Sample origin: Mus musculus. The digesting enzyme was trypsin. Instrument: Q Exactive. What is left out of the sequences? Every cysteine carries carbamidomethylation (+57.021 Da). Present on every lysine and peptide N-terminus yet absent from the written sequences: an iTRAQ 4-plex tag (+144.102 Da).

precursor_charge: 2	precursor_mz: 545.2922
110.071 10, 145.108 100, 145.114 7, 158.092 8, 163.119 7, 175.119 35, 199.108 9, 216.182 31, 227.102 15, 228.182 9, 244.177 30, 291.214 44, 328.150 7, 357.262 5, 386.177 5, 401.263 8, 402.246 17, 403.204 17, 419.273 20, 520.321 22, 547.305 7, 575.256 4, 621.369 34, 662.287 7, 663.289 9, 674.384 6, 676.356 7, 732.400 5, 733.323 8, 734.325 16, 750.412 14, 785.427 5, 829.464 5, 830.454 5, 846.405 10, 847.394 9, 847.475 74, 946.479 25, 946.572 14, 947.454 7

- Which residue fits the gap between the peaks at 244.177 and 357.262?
  The residue mass of leucine or isoleucine (L/I) is 113.084, which matches the gap of 113.085.

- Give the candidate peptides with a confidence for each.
  VLASGDNNR (near certain, 99%)

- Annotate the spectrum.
  175.119 = y1; 403.204 = y3; 575.256 = y5; 662.287 = y6; 733.323 = y7; 846.405 = y8; 244.177 = b1; 357.262 = b2; 158.092 = y1-NH3; 386.177 = y3-NH3; 216.182 = a1; 145.108 = cleaved tag

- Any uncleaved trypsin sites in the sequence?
  There are none.

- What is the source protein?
  Lysosomal phospholipase A and acyltransferase (Pla2g15, Q8VEB4), residues 239 to 247.